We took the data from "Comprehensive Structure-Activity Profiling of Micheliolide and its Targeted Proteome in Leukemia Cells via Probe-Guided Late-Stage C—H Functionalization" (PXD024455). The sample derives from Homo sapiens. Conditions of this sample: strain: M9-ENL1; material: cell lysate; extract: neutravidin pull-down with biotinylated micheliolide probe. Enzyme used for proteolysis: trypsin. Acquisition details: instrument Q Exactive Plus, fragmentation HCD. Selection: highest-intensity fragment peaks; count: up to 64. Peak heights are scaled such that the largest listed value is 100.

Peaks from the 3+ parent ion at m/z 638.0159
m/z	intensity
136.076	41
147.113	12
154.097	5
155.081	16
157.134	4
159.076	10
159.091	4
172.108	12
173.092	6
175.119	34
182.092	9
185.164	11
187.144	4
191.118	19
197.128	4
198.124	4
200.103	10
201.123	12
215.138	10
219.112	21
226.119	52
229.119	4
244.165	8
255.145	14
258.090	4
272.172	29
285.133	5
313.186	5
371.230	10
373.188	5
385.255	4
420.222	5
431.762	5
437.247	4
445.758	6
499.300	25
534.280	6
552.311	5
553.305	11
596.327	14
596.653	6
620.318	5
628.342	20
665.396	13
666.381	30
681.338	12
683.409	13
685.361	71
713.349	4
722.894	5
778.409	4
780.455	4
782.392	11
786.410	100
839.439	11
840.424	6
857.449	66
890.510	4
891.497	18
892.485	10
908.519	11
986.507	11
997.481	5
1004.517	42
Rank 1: QAIKELPQFATGENLPR - 99%
Modified residues: none; Formula: C85H138N24O26; Theoretical neutral mass: 1911.0214 Da; Precursor error: +2.3 ppm; Matched intensity: 77%; Bonds covered: 14 of 16; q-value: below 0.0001; Organism: Homo sapiens; Neutral mass: 1911.026 Da; Stretches of unproven order: K4-L6
Marked peaks: internal AT-H2O = 155.081, internal TG = 159.076, a2 = 172.108, internal AT = 173.092, y1 = 175.119, b2-H2O = 182.092, internal FA-CO = 191.118, internal PQ-CO = 198.124, b2 = 200.103, internal FA = 219.112, internal PQ = 226.119, y2-NH3 = 255.145, y2 = 272.172, b3 = 313.186, internal IKE = 371.230, internal PQF = 373.188, y3 = 385.255, y8-H2O^2+ = 420.222, b8-H2O^2+ = 445.758, y4 = 499.300, b5-H2O = 552.311, y5 = 628.342, b6-H2O = 665.396, b6-NH3 = 666.381, b6 = 683.409, y6 = 685.361, b7 = 780.455, y7 = 786.410, y8-H2O = 839.439, y8-NH3 = 840.424, y8 = 857.449, b8-H2O = 890.510, b8-NH3 = 891.497, y16^2+ = 892.485, b8 = 908.519, y9-H2O = 986.507, y9 = 1004.517